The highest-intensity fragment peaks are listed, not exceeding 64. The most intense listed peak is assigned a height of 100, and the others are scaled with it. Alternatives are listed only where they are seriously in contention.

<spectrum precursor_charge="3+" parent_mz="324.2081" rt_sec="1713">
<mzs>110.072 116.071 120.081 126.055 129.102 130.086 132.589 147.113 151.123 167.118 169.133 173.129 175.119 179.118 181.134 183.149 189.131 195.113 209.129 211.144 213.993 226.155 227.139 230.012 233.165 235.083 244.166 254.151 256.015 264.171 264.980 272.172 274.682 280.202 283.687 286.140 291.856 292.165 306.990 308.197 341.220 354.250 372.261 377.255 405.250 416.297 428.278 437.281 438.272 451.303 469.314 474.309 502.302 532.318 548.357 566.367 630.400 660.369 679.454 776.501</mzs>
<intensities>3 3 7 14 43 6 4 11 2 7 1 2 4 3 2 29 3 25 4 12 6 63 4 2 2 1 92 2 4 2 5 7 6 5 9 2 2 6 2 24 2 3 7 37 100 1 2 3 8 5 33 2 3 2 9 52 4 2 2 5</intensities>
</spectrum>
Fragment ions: 129.102 is y1-H2O, 130.086 is y1-NH3, 147.113 is y1, 167.118 is a2, 183.149 is int PL-CO, 195.113 is b2, 211.144 is int PL, 226.155 is y2-H2O, 227.139 is y2-NH3, 244.166 is y2, 264.171 is a3, 283.687 is y5^2, 291.856 is y8^3, 292.165 is b3, 308.197 is int PPL, 354.250 is y3-H2O, 372.261 is y3, 377.255 is a4, 405.250 is b4, 437.281 is y8^2, 451.303 is y4-H2O, 469.314 is y4, 474.309 is a5, 502.302 is b5, 566.367 is y5, 630.400 is int PPLPPK, 679.454 is y6, 776.501 is y7
Sequence: PPPLPPKPK 99%
PTMs: none | Chemical formula: C48H79N11O10 | Error: +1.4 ppm | Explained intensity: 83% | Bond coverage: 8 of 8 | Stretches of unproven order: none

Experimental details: The origin of the sample is Homo sapiens. Fragmentation method: HCD.